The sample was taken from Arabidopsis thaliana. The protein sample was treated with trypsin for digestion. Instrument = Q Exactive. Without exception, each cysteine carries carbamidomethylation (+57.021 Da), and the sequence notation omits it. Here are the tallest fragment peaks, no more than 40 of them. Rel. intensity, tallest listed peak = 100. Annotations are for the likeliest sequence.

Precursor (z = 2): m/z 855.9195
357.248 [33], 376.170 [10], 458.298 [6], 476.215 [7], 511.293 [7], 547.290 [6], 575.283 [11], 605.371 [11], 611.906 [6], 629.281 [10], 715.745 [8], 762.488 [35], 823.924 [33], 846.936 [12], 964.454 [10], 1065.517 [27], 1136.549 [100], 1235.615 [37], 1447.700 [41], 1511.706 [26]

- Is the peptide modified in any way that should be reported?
  Yes, it has oxidation on M3.

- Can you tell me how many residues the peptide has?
  The peptide has 15 residues.

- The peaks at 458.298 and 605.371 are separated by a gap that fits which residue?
  Subtraction gives 147.073, which matches the residue mass of phenylalanine (F) (147.068).

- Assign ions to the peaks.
  357.248 (y3) | 458.298 (y4) | 476.215 (b4) | 547.290 (a5) | 575.283 (b5) | 605.371 (y5) | 964.454 (y8) | 1065.517 (y9) | 1136.549 (y10) | 1235.615 (y11) | 1447.700 (y13-CH4SO) | 1511.706 (y13)

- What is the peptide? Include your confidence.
  AKM(+15.99)EVATDEDFTPIK
Probability correct: 99%

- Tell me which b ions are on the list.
  b4 and b5.